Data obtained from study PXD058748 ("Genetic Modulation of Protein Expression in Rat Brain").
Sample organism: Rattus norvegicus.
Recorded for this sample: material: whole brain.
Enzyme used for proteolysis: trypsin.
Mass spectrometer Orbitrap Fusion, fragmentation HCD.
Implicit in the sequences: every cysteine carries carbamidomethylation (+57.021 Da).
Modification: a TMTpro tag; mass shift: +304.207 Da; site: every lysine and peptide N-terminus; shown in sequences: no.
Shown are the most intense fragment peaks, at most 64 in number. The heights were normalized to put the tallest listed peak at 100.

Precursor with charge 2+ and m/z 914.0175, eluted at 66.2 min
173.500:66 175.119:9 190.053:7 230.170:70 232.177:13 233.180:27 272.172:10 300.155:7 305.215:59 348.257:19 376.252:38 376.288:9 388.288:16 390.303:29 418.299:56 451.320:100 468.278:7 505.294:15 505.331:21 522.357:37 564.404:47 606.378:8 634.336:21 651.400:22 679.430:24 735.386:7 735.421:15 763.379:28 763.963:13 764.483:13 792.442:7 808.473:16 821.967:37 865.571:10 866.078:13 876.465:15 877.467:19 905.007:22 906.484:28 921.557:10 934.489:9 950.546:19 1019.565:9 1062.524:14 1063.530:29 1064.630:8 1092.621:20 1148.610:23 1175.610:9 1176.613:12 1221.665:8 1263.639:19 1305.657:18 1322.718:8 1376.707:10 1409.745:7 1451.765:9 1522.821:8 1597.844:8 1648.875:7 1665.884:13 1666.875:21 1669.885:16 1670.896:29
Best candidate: LSTEGNLEDLK (99%)
Monoisotopic mass: 1826.0282 Da | Precursor mass error: -4.3 ppm | Matched intensity: 39% | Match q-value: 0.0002 | Observed mass: 1826.020 Da | Order taken from the database: none
Matched peaks:
173.500 66 none
175.119 9 none
190.053 7 none
230.170 70 none
232.177 13 none
233.180 27 none
272.172 10 none
300.155 7 none
305.215 59 whole tag
348.257 19 none
376.252 38 none
376.288 9 none
388.288 16 none
390.303 29 a1
418.299 56 b1
451.320 100 y1
468.278 7 none
505.294 15 none
505.331 21 b2
522.357 37 none
564.404 47 y2
606.378 8 b3
634.336 21 none
651.400 22 none
679.430 24 y3
735.386 7 none
735.421 15 b4
763.379 28 none
763.963 13 none
764.483 13 none
792.442 7 b5
808.473 16 y4
821.967 37 none
865.571 10 none
866.078 13 none
876.465 15 none
877.467 19 none
905.007 22 none
906.484 28 b6
921.557 10 y5
934.489 9 none
950.546 19 none
1019.565 9 b7
1062.524 14 none
1063.530 29 none
1064.630 8 none
1092.621 20 y7
1148.610 23 b8
1175.610 9 none
1176.613 12 none
1221.665 8 y8
1263.639 19 b9
1305.657 18 none
1322.718 8 y9
1376.707 10 none
1409.745 7 y10
1451.765 9 none
1522.821 8 none
1597.844 8 none
1648.875 7 none
1665.884 13 none
1666.875 21 none
1669.885 16 none
1670.896 29 none
Likely interfering peptide: AEEELGELEAK [z=2] - b2 505.294, y2 522.357, b3 634.336, y3 651.400, b4 763.379, y4 764.483, b5 876.465, y6 950.546, b7 1062.524, b8 1175.610